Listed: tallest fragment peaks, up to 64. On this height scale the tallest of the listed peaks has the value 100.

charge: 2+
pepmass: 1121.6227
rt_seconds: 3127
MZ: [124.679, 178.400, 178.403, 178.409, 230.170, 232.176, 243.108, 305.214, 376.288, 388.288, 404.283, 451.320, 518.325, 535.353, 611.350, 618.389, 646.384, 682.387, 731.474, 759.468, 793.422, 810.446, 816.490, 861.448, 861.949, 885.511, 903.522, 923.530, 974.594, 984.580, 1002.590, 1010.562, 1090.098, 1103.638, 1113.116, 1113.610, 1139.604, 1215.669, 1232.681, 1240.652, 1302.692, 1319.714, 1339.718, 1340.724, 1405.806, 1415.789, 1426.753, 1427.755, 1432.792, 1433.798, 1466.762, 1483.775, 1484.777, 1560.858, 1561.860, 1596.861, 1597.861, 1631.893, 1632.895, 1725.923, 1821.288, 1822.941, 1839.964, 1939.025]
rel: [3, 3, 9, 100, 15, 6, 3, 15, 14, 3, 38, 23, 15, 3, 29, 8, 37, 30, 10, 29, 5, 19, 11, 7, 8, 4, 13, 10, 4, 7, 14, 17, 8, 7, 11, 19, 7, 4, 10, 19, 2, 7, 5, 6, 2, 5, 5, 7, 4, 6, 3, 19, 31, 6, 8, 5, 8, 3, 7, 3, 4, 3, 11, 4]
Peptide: (+304.21)-VNQIGSVTESLQAC(+57.02)K(+304.21)
Assignment confidence: likely
Other candidates: (+304.21)-VNQIGSVTESIQAC(+57.02)K(+304.21) [long shot]
Observed mass: 2241.231 Da
Peaks accounted for (first sequence): 243.108 -> int. NQ, 305.214 -> tag ion, 376.288 -> a1, 404.283 -> b1, 451.320 -> y1, 518.325 -> b2, 611.350 -> y2, 618.389 -> a3, 646.384 -> b3, 682.387 -> y3, 731.474 -> a4, 759.468 -> b4, 793.422 -> y4-NH3, 810.446 -> y4, 816.490 -> b5, 885.511 -> b6-H2O, 903.522 -> b6, 923.530 -> y5, 974.594 -> a7, 984.580 -> b7-H2O, 1002.590 -> b7, 1010.562 -> y6, 1103.638 -> b8, 1113.116 -> parent-NH3^2+, 1113.610 -> parent-NH3^2+ isotope, 1139.604 -> y7, 1232.681 -> b9, 1240.652 -> y8, 1302.692 -> b10-NH3, 1319.714 -> b10, 1339.718 -> y9, 1340.724 -> y9 isotope, 1426.753 -> y10, 1427.755 -> y10 isotope, 1432.792 -> b11, 1433.798 -> b11 isotope, 1483.775 -> y11, 1484.777 -> y11 isotope, 1560.858 -> b12, 1561.860 -> b12 isotope, 1596.861 -> y12, 1597.861 -> y12 isotope, 1631.893 -> b13

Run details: Species of origin: Homo sapiens. Experimental condition: strain: HCT116; material: cell lysate; extract: soluble fraction after 48-58 °C heat gradient; multiplexed treatments: water control, O-acetyl-ADP-ribose, ADP-ribose, nicotinamide, NAD, AMP (1 mM each). Protein cleavage by trypsin. Precursors were fragmented using HCD; instrument: Orbitrap Fusion Lumos.